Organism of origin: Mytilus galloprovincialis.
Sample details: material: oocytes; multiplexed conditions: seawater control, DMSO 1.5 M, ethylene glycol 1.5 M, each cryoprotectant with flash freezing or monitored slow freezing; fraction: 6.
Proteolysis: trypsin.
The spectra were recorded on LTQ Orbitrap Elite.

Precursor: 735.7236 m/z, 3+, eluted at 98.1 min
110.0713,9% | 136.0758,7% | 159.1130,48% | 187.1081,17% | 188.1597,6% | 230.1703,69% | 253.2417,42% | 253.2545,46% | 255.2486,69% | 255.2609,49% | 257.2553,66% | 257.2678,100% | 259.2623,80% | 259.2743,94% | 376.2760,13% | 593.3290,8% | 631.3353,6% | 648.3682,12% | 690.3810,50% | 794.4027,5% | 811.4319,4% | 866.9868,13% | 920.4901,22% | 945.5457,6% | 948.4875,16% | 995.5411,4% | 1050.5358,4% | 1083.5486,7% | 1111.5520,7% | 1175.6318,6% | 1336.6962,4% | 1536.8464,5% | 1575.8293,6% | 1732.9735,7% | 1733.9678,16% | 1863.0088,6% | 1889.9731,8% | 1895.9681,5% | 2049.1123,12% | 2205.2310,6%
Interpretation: [TMT6plex]-RFDYHYVTC[Carbamidomethyl]GSTLK[TMT6plex]
Reliability: high, 90%
Could also be: nothing close
Mods: a TMT 6/10/11-plex tag on the N-terminus, carbamidomethylation on C9 and a TMT 6/10/11-plex tag on K14; Molecular formula: C94[13C]8H155N23[15N]2O27S; Theoretical neutral mass: 2204.1454 Da; Precursor error: +1.6 ppm; Backbone bonds with an ion: 6 of 13; Protein: MIR domain-containing protein (MGAL_10B055906, A0A8B6BQR5); Residues: 24-37; Taxon: Mytilus galloprovincialis; Residues whose order the peaks leave open: R1-D3, T8-L13
Marked peaks:
  376.2760 y1
  995.5411 y7
  648.3682 b3
  811.4319 b4
  948.4875 b5
  1111.5520 b6
  631.3353 b3-NH3
  794.4027 b4-NH3
  920.4901 a5
  110.0713 H immonium
  136.0758 Y immonium
  230.1703 cleaved tag